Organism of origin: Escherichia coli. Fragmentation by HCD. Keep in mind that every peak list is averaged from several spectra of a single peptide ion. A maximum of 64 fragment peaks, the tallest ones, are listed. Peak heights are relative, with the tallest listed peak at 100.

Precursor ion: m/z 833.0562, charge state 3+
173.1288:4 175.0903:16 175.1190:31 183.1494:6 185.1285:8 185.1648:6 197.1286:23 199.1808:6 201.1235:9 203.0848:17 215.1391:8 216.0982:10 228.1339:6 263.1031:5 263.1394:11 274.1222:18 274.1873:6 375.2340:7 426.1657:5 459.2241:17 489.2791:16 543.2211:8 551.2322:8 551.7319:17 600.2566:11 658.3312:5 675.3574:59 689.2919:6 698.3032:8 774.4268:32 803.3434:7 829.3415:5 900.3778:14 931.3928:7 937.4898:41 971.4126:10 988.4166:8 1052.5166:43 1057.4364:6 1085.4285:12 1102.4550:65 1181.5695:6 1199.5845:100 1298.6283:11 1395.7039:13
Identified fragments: y1 +R at 175.1190, y2 +V at 274.1873, y3 +T at 375.2340, y4 +N at 489.2791, y5 +W at 675.3574, y6 +V at 774.4268, y7 +Y at 937.4898, y8 +D at 1052.5166, y9 +F at 1199.5845, y11 +PV at 1395.7039, b2 +MA at 203.0848, b3 +A at 274.1222, b6 +MFH at 689.2919, b8 +NQ at 931.3928, b9 +G at 988.4166, b10 +N at 1102.4550, b10^2 at 551.7319, b11^2 +P at 600.2566, y5-NH3 at 658.3312, y9-H2O at 1181.5695, b10-NH3 at 1085.4285, b10-NH3^2 at 543.2211, a2 at 175.0903, internal-TV-CO at 173.1288, internal-PV at 197.1286, internal-TV at 201.1235, internal-NT at 216.0982, internal-FD at 263.1031, internal-YV at 263.1394, internal-FDY at 426.1657, internal-PVFD at 459.2241
Call: MAAMFHNQGNPVFDYVWNTVR
Match confidence: confident
Modifications: none
Intensity explained: 85%
Backbone bonds with an ion: 16 of 20